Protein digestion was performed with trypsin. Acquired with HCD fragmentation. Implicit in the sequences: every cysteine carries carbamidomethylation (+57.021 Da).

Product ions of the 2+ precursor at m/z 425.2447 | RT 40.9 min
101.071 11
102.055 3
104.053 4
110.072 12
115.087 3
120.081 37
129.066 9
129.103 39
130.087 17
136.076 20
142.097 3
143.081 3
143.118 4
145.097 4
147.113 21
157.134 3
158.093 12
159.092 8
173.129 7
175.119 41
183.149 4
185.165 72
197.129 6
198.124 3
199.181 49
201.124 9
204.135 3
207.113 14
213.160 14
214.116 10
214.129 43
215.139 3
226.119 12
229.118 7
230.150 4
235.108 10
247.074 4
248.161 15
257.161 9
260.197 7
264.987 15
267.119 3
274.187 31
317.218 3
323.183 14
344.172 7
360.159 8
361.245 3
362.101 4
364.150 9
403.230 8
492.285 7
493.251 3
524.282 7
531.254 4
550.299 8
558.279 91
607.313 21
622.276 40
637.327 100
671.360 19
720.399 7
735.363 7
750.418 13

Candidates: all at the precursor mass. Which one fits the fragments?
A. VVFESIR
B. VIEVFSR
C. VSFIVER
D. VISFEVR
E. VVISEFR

Selected: D, VISFEVR. How many b and y ions match? 2 for A, 4 for B, 3 for C, 7 for D and 2 for E.

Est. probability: 0.99
Labelled peaks: 102.06 is Imm-E, 120.08 is Imm-F, 158.09 is y1-NH3, 175.12 is y1, 185.17 is a2, 213.16 is b2, 257.16 is y2-NH3, 274.19 is y2, 364.15 is int(SFE), 403.23 is y3, 550.30 is y4, 637.33 is y5, 750.42 is y6